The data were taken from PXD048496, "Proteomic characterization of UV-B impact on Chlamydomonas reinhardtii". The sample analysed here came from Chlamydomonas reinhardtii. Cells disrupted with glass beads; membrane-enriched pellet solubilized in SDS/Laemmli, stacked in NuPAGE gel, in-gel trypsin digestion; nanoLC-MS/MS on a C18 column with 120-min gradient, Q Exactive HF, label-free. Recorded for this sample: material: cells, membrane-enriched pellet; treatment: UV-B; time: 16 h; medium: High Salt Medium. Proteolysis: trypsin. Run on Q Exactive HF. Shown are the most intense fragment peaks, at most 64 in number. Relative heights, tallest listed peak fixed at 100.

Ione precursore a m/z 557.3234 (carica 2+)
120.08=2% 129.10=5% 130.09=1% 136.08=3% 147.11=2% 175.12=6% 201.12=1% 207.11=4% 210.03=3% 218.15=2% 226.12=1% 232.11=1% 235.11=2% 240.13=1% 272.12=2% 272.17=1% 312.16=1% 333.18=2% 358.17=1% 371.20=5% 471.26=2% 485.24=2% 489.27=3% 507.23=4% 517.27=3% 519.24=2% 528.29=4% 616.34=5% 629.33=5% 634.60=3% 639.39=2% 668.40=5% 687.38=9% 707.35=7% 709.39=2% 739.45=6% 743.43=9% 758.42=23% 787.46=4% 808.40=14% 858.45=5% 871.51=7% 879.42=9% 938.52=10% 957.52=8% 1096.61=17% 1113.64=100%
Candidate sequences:
1) RVDLLAAAER [highly likely, 90%]
Formula: C47H84N16O15; Error: +1.8 ppm; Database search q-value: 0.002; Species: Chlamydomonas reinhardtii; Neutral mass: 1112.632 Da; Residues the ladder does not order: A8-E9
Assigned peaks:
  743.43 y7
  957.52 y9
  175.12 y1
  739.45 b7
  668.40 b6
  371.20 b3
  858.45 y8
  517.27 y5
  358.17 y3-NH3